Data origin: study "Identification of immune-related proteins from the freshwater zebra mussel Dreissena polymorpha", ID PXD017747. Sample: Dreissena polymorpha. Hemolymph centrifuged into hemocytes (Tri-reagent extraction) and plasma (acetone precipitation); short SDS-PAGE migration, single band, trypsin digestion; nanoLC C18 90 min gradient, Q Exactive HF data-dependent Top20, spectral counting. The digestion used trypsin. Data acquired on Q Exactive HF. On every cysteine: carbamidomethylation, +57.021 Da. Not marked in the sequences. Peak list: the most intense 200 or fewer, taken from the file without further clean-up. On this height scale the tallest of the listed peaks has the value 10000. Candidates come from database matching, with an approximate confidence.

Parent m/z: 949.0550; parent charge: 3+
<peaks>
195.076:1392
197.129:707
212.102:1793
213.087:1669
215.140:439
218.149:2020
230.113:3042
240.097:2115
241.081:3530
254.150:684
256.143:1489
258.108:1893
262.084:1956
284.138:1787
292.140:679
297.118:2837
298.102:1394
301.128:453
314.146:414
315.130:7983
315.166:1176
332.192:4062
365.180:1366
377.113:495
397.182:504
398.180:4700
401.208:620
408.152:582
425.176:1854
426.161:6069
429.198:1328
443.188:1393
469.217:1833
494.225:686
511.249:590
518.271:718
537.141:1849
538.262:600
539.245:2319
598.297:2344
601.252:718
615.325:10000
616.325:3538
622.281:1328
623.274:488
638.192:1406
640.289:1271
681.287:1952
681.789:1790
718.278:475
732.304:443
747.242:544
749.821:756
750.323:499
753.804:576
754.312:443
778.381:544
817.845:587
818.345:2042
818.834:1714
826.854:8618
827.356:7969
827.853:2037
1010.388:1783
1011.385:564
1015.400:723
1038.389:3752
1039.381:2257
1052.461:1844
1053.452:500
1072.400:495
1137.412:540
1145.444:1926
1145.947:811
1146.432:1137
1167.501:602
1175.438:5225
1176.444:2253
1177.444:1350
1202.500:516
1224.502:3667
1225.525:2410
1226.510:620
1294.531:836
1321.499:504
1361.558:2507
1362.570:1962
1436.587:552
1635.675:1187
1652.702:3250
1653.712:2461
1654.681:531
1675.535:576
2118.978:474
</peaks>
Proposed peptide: QEGQLTCTCDPGHHGDNCYPWNAK
Probability: 99%
Modified residues: only the fixed ones | Chemical formula: C117H169N37O41S3 | Calculated mass: 2844.1439 Da | Precursor error: -0.2 ppm | Explained intensity: 79% | Source protein: Reelin (DPMN_131701, A0A9D4FR46) | Protein positions: 1701-1724 | Precursor neutral mass: 2844.143 Da | Order taken from the database: Q1-E2, T6-D10, P11-G12, G15-D16, N17-C18, A23-K24
Identified fragments: internal LT-H2O at 197.13; internal DP at 213.09; internal LT at 215.14; y2 at 218.15; a2 at 230.11; b2-H2O at 240.10; b2-NH3 at 241.08; internal PW-CO at 256.14; b2 at 258.11; internal TC at 262.08; internal PW at 284.14; internal PGH at 292.14; b3-H2O at 297.12; b3-NH3 at 298.10; internal WN at 301.13; b3 at 315.13; y3-NH3 at 315.17; y3 at 332.19; internal TCD at 377.11; internal PWN at 398.18; b4-H2O at 425.18; b4-NH3 at 426.16; internal PGHH at 429.20; b4 at 443.19; internal PWNA at 469.22; y4 at 518.27; internal CTCD at 537.14; b5-H2O at 538.26; b5-NH3 at 539.25; y5-NH3 at 598.30; y5 at 615.33; y5 isotope at 616.33; b6-NH3 at 640.29; y11²⁺ at 681.29; y11²⁺ isotope at 681.79; y12²⁺ at 749.82; y12²⁺ isotope at 750.32; y6 at 778.38; y14-H2O²⁺ at 817.85; y14-NH3²⁺ at 818.35; y14²⁺ at 826.85; y14²⁺ isotope at 827.36; y14²⁺ 2nd isotope at 827.85; y8 at 1052.46; y19²⁺ at 1145.44; y19²⁺ isotope at 1145.95; b10-H2O at 1175.44; b10-H2O isotope at 1176.44; b10-H2O 2nd isotope at 1177.44; y10 at 1224.50; y22²⁺ at 1294.53; y11 at 1361.56; y11 isotope at 1362.57; y14-NH3 at 1635.68; y14 at 1652.70; y14 isotope at 1653.71